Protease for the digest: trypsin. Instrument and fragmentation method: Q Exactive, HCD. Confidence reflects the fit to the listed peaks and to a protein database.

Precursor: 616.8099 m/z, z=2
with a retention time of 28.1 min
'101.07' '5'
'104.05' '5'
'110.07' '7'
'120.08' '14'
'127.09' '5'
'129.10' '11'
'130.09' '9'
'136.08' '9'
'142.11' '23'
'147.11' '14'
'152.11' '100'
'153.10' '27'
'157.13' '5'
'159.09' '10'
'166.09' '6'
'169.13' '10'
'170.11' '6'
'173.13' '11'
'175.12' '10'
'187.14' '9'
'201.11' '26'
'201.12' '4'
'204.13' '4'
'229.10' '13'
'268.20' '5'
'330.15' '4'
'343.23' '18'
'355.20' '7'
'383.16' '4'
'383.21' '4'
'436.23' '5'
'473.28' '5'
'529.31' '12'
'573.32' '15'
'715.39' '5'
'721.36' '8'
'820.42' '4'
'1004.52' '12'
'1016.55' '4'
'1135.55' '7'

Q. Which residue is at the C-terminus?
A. Lysine, written K.

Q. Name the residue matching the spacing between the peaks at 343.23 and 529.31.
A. They sit 186.08 apart, and that matches tryptophan (W) (residue mass 186.08).

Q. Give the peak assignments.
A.
m/z 147.11: y1
m/z 343.23: y2
m/z 529.31: y3
m/z 715.39: y4
m/z 1004.52: y7
m/z 1135.55: y8
m/z 229.10: b2
m/z 330.15: b3
m/z 129.10: y1-H2O
m/z 130.09: y1-NH3
m/z 201.11: a2
m/z 104.05: Imm-M
m/z 159.09: Imm-W

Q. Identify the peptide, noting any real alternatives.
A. PMTSTWWK[Crotonyl]K (fairly high, 90%)